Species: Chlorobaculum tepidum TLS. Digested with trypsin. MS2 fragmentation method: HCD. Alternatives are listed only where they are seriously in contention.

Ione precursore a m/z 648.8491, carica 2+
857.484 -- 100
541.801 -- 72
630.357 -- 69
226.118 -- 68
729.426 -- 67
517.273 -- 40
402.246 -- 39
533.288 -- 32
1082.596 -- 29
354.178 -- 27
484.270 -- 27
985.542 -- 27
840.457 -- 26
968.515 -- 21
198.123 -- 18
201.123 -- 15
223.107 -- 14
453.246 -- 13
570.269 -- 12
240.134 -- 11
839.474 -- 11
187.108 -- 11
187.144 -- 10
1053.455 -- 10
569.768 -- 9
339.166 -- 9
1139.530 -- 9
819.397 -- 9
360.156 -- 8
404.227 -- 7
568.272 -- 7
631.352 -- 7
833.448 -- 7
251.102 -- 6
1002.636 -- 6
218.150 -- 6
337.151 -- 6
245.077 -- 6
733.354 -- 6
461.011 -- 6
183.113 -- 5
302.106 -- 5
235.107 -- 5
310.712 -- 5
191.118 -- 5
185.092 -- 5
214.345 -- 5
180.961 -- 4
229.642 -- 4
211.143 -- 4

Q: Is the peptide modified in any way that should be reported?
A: No, nothing to report.

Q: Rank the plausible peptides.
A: VDPQQVIDQVR
Assignment confidence: very strong, 99%

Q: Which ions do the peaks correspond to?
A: 187.11: a2; 198.12: internal-PQ-CO; 226.12: internal-PQ; 354.18: internal-PQQ; 402.25: y3; 453.25: internal-PQQV; 484.27: y8-H2O++; 517.27: y4; 533.29: y9-NH3++; 541.80: y9++; 568.27: b5; 630.36: y5; 729.43: y6; 839.47: y7-H2O; 840.46: y7-NH3; 857.48: y7; 968.52: y8-NH3; 985.54: y8; 1082.60: y9

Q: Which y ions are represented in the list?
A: y3, y4, y5, y6, y7, y8 and y9.

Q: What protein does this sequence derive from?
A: NADH-quinone oxidoreductase subunit B (nuoB, Q8KEC2), residues 174 to 184.

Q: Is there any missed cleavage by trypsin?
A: The peptide contains none.